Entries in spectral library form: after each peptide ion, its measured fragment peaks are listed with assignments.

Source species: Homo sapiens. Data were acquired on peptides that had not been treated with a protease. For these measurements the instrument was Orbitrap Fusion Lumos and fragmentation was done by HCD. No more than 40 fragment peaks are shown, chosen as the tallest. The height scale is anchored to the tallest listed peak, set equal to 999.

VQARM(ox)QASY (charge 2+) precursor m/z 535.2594
(110.071, 197)
(117.102, 185)
(127.087, 130)
(129.102, 302)
(136.076, 295) [Imm-Y]
(165.055, 141)
(167.055, 159)
(182.081, 782) [y1]
(211.108, 288) [b2-NH3]
(228.134, 524) [b2]
(229.155, 246)
(269.113, 736) [y2]
(299.062, 999)
(310.172, 166)
(359.029, 165)
(365.688, 233) [b6^2+]
(387.208, 528)
(401.205, 279) [b7^2+]
(413.726, 167)
(415.036, 365)
(435.717, 169) [b8-H2O^2+]
(444.722, 189) [b8^2+]
(476.721, 175) [y8-H2O^2+]
(503.109, 158)
(503.244, 135)
(574.279, 196)
(643.300, 131)
(661.308, 205)
(697.332, 153)
(730.367, 305) [b6]
(737.408, 199) [b7-CH4SO]
(753.390, 177)
(771.349, 187) [y6]
(773.411, 225) [a7]
(778.387, 447) [y7-CH4SO]
(801.403, 763) [b7]
(824.437, 162) [b8-CH4SO]
(842.380, 753) [y7]
(888.436, 419) [b8]
(970.443, 178) [y8]
Confidence: 0.99

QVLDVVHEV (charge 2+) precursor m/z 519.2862
(110.071, 282) [Imm-H]
(120.081, 256)
(129.102, 330)
(132.102, 155)
(136.076, 205)
(149.045, 191)
(159.092, 427)
(167.055, 142)
(178.217, 126)
(183.113, 212)
(200.139, 249) [a2]
(216.098, 166)
(217.082, 155)
(228.134, 145) [b2]
(229.118, 217) [y2-H2O]
(234.108, 131)
(281.051, 332)
(286.155, 558)
(299.061, 999)
(344.976, 246)
(353.189, 134)
(359.027, 155)
(384.187, 314) [y3]
(387.221, 129) [b7-H2O^2+]
(414.213, 133)
(415.037, 320)
(417.231, 116)
(487.259, 225)
(510.280, 283) [precursor-H2O^2+]
(536.318, 135)
(564.314, 159) [y5-H2O]
(582.325, 164) [y5]
(636.370, 197) [b6-H2O]
(663.384, 130)
(697.352, 305) [y6]
(737.373, 127)
(810.438, 230) [y7]
(818.496, 123)
(833.452, 244)
(879.461, 128)
Confidence: 0.99

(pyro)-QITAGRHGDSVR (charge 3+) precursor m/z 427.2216
(110.071, 130) [Imm-H]
(120.081, 95)
(129.066, 142) [internal AG]
(129.102, 469)
(131.081, 70)
(136.076, 221)
(143.117, 68)
(145.097, 124) [internal TA-CO]
(155.082, 115) [internal TA-H2O]
(159.076, 97)
(165.054, 75)
(173.092, 186) [internal TA]
(175.118, 124) [y1]
(197.129, 519) [a2]
(199.180, 72)
(201.087, 94)
(213.123, 122)
(244.165, 76)
(308.160, 99) [b3-H2O]
(318.833, 117) [y9^3+]
(326.170, 138) [b3]
(346.513, 87)
(352.516, 213) [y10^3+]
(361.219, 214) [y3]
(433.716, 87) [y8-NH3^2+]
(442.228, 857) [y8^2+]
(465.715, 92)
(469.233, 84) [y9-NH3^2+]
(477.747, 999) [y9^2+]
(492.231, 128)
(519.755, 117) [y10-NH3^2+]
(528.271, 960) [y10^2+]
(533.267, 176) [y5]
(535.764, 140)
(540.236, 107)
(594.275, 78)
(641.307, 161)
(652.342, 289)
(670.325, 115) [y6]
(695.322, 100)
Confidence: 0.99

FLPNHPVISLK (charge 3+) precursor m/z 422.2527
(110.071, 283) [Imm-H]
(120.081, 999) [Imm-F]
(129.102, 211) [y1-H2O]
(130.086, 103) [y1-NH3]
(136.076, 56)
(147.113, 140) [y1]
(166.086, 110)
(169.133, 45) [internal PV-CO]
(195.076, 68)
(197.129, 69) [internal PV]
(212.103, 112) [internal PN]
(233.165, 643) [a2]
(239.114, 58)
(252.109, 58) [internal NH]
(261.160, 74) [b2]
(280.104, 50)
(324.203, 174)
(347.228, 112) [y3]
(349.162, 151) [internal PNH]
(352.197, 111)
(379.234, 71)
(397.248, 135) [y7^2+]
(401.883, 62)
(439.740, 41)
(439.844, 44)
(440.846, 50)
(454.271, 62) [y8^2+]
(459.264, 42)
(460.313, 82) [y4]
(494.285, 127) [y9-NH3^2+]
(502.798, 184) [y9^2+]
(545.284, 43) [internal PNHPV]
(559.383, 49) [y5]
(634.405, 42)
(656.434, 519) [y6]
(727.387, 65)
(745.401, 43)
(775.483, 68) [y7-H2O]
(793.494, 161) [y7]
(907.539, 48) [y8]
Confidence: 0.99

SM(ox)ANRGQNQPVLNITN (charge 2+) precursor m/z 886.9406
(120.081, 195)
(127.087, 136)
(129.102, 298)
(143.082, 135)
(152.057, 180)
(155.082, 190)
(169.134, 117) [internal PV-CO]
(171.077, 309) [b2-CH4SO]
(189.087, 227)
(197.129, 137) [internal PV]
(215.139, 110) [internal IT]
(226.119, 129) [internal QP]
(228.134, 264) [internal LN]
(234.108, 307) [y2]
(329.181, 114) [y3-H2O]
(424.255, 282) [internal PVLN]
(493.709, 123) [b9-NH3^2+]
(502.222, 253) [b9^2+]
(537.341, 163) [internal PVLNI]
(550.748, 198) [b10^2+]
(600.283, 236) [b11^2+]
(656.825, 120) [b12^2+]
(713.848, 130) [b13^2+]
(761.331, 125) [b7]
(770.375, 180)
(770.891, 114)
(875.375, 157) [b8]
(911.443, 131)
(939.438, 297) [b9-CH4SO]
(975.444, 198) [a9]
(1003.437, 999) [b9]
(1057.503, 108)
(1107.571, 125)
(1135.562, 147) [b11-CH4SO]
(1171.571, 132)
(1199.558, 383) [b11]
(1248.645, 218) [b12-CH4SO]
(1284.648, 144) [a12]
(1312.643, 322) [b12]
(1426.680, 120) [b13]
Confidence: 0.99

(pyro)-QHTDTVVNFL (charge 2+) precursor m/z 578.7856
(114.091, 73) [y1-H2O]
(120.081, 999) [Imm-F]
(132.102, 171) [y1]
(136.076, 175)
(166.086, 116)
(178.215, 89)
(201.124, 233) [internal TV]
(211.144, 77)
(214.119, 85) [internal VN]
(229.118, 106)
(234.124, 191)
(247.144, 169)
(249.099, 80) [b2]
(279.170, 246) [y2]
(302.150, 127)
(316.166, 82)
(325.249, 136)
(355.070, 116)
(356.071, 120)
(357.069, 116)
(387.240, 111)
(456.705, 76)
(465.173, 170) [b4]
(465.214, 97)
(508.376, 101)
(513.243, 106) [b9^2+]
(522.254, 109)
(548.211, 510) [b5-H2O]
(549.364, 120)
(550.305, 193)
(561.404, 89)
(566.221, 470) [b5]
(572.186, 170)
(619.282, 159)
(621.264, 70)
(637.295, 148) [a6]
(647.279, 727) [b6-H2O]
(665.289, 459) [b6]
(764.359, 359) [b7]
(878.402, 377) [b8]
Confidence: 0.99